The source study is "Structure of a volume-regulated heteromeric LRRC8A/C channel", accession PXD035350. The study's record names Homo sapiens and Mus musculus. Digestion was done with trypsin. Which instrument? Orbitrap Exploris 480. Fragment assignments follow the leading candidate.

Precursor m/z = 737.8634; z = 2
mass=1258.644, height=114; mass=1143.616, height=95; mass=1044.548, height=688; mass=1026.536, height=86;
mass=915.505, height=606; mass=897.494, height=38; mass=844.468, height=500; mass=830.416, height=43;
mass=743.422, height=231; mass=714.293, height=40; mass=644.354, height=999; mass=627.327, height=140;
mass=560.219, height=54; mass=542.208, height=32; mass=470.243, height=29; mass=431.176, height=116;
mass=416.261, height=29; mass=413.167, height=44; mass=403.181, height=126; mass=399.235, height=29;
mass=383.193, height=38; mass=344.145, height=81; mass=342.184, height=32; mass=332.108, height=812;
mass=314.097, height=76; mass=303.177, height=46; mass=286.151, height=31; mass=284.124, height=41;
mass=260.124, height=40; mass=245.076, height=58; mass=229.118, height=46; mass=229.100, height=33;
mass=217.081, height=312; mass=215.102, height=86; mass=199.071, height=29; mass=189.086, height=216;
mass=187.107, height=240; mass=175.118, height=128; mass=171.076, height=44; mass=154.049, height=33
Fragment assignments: 175.118 -> y1 | 303.177 -> y2 | 416.261 -> y3 | 644.354 -> y5 | 743.422 -> y6 | 844.468 -> y7 | 915.505 -> y8 | 1044.548 -> y9 | 1143.616 -> y10 | 1258.644 -> y11 | 217.081 -> b2 | 332.108 -> b3 | 431.176 -> b4 | 560.219 -> b5 | 286.151 -> y2-17 | 399.235 -> y3-17 | 627.327 -> y5-17 | 897.494 -> y8-18 | 1026.536 -> y9-18 | 199.071 -> b2-18 | 314.097 -> b3-18 | 413.167 -> b4-18 | 542.208 -> b5-18 | 714.293 -> b7-18 | 189.086 -> a2 | 403.181 -> a4 | 187.107 -> internal-DV-28 | 215.102 -> internal-DV | 229.100 -> internal-PM | 229.118 -> internal-VE | 245.076 -> internal-ED | 342.184 -> internal-PML | 344.145 -> internal-EDV | 470.243 -> internal-PMLQ
Best match: SEDVEATVPMLQR (high, 99%)
Calculated monoisotopic mass: 1473.7133 Da
Share of listed intensity explained: 96%
Cleavages seen: 10 of 12
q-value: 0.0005
Measured neutral mass: 1473.712 Da
Specificity: one end was not made by the enzyme
Residues whose order the peaks leave open: S1-E2, P9-M10